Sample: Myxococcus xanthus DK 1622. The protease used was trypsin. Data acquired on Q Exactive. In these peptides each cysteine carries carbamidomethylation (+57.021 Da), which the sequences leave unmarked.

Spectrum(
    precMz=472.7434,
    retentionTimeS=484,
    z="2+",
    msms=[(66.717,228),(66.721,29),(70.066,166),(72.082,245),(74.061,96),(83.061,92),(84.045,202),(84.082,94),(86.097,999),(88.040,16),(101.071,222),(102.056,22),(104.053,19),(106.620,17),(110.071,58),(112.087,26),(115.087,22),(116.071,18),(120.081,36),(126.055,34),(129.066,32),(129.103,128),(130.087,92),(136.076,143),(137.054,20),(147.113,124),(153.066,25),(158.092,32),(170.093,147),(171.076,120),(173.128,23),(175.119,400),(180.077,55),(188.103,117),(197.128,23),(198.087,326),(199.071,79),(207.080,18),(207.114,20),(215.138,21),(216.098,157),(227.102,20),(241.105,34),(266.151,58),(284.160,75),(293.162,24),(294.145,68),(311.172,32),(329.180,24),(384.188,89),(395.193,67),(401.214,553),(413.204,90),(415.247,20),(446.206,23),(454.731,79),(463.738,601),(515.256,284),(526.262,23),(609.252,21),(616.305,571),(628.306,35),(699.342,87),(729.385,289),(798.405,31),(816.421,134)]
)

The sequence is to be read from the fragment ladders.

Precursor m/z 472.7434 at 2+ works out to 943.472 Da neutral mass.

Take water plus a proton (19.018) as the start and read the y series from the C-terminus:
y1 175.119: +156.101 = R
y3 401.214: +226.095 = a gap that may be E + P (this step gives no order)
y4 515.256: +114.042 = N
y5 616.305: +101.049 = T
y6 729.385: +113.080 = L/I
y7 816.421: +87.036 = S
From the last y ion to the intact peptide (MH+): 128.06 = Q

b fragments, read from the N-terminus, starting with one proton (1.007):
b2 216.098: +215.091 = a gap that may be N + T, or Q + S (this step gives no order)
b3 329.180: +113.082 = L/I

Combined: QSLTN[226.095 Da]R. These steps give only the mass of each gap. L = Leu or Ile.

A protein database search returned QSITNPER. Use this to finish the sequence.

- PE: calculated 226.095, observed 226.095
Total: 943.472 Da calculated, 943.472 Da from the precursor.

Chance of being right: 0.99
Fragment annotation: imm. P at 70.066, imm. T at 74.061, imm. E-H2O at 84.045, imm. L/I at 86.097, a1 at 101.071, imm. E at 102.056, imm. R-NH3 at 112.087, y1-NH3 at 158.092, y1 at 175.119, a2 at 188.103, int. IT-H2O at 197.128, b2-H2O at 198.087, b2-NH3 at 199.071, int. IT at 215.138, b2 at 216.098, int. PE at 227.102, b3-H2O at 311.172, b3 at 329.180, y3-NH3 at 384.188, y3 at 401.214, b4-NH3 at 413.204, prec-H2O^2+ at 463.738, y4 at 515.256, b5-H2O at 526.262, y5 at 616.305, y6 at 729.385, y7-H2O at 798.405, y7 at 816.421